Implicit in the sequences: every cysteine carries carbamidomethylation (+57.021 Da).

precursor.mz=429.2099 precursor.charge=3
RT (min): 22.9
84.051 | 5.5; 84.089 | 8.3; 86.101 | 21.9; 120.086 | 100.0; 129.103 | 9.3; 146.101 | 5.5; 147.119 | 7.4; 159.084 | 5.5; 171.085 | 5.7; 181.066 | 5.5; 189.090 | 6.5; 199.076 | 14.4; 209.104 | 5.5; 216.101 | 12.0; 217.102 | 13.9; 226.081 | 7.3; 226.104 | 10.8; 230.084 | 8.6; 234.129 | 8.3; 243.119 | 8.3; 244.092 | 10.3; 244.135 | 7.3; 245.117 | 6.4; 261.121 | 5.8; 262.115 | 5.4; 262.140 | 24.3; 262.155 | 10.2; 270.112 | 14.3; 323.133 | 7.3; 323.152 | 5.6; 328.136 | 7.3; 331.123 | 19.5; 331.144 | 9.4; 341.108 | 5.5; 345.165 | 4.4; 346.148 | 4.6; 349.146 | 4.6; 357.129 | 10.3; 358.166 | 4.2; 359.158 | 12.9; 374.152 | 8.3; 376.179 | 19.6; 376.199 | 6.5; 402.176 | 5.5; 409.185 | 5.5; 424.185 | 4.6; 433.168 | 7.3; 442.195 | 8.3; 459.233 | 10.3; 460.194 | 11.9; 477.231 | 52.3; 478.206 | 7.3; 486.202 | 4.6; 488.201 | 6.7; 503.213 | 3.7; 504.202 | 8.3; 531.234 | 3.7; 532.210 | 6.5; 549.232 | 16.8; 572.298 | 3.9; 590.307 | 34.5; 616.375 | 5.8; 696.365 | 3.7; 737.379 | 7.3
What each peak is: 129.103: y1-H2O, 244.135: y2-H2O, 245.117: y2-NH3, 262.140: y2, 270.112: b3-H2O, 331.123: int SEN, 358.166: y3-H2O, 359.158: y3-NH3, 376.179: y3, 402.176: b4, 409.185: int NFF, 459.233: y4-H2O, 460.194: y4-NH3, 477.231: y4, 531.234: b5-H2O, 532.210: b5-NH3, 549.232: b5, 572.298: y5-H2O, 590.307: y5, 737.379: y6
Candidate: ASENFFITNDK, probability 99%
Modifications: none; Molecular formula: C57H84N14O20; Calculated mass: 1284.5986 Da; Explained intensity: 39%; Bond coverage: 6 of 10; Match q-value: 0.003; Protein: Aspartate ammonia-lyase (aspA, P56149); Residues: 26-36; Neutral mass: 1284.608 Da

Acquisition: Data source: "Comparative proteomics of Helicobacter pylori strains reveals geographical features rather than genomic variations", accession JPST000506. The digestion used trypsin.